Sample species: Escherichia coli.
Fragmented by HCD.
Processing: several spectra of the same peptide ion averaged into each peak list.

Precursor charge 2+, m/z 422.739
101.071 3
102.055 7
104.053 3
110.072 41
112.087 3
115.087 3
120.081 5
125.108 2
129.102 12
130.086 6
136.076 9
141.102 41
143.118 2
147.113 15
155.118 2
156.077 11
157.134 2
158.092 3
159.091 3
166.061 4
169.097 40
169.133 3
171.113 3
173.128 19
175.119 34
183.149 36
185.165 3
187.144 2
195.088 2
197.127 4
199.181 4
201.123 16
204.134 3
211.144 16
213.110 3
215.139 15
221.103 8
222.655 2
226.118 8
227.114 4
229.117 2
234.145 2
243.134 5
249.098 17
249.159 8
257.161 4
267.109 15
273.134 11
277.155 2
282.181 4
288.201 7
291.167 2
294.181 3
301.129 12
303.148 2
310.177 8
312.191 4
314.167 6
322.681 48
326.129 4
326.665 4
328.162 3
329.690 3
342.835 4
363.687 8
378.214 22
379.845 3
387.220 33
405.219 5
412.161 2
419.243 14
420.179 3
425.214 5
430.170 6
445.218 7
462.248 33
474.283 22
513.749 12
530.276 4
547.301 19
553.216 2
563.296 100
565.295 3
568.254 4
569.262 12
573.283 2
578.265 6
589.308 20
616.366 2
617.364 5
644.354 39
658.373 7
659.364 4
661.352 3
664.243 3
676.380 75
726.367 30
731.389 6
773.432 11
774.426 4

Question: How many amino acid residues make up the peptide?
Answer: Number of residues: 8.

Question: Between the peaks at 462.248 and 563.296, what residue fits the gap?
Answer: Gap of 101.048 observed, consistent with residue mass 101.048 for threonine (T).

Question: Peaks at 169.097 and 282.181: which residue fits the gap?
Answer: A difference of 113.084 is observed; it matches leucine or isoleucine (L/I), residue mass 113.084.

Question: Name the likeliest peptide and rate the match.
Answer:
* APLTGMVR (99%)

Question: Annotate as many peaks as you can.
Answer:
563.30: y(5)
676.38: y(6)
141.10: a(2)
169.10: b(2)
175.12: y(1)
462.25: y(4)
387.22: y(7)^2
378.21: y(7)-18^2
773.43: y(7)
658.37: y(6)-18
445.22: y(4)-17
312.19: int. PLT
774.43: y(7) M+1
257.16: y(2)-17
282.18: b(3)
104.05: imm M
158.09: y(1)-17
112.09: imm R-17
294.18: int. PLT-18
329.69: y(6)-18^2

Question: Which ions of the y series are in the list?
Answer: y1, y4, y5, y6 and y7.

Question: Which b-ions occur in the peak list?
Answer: b2 and b3.

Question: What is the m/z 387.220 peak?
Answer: The peak at m/z 387.220 is assigned to y(7)^2, which represents the last 7 residues (PLTGMVR), charge 2+.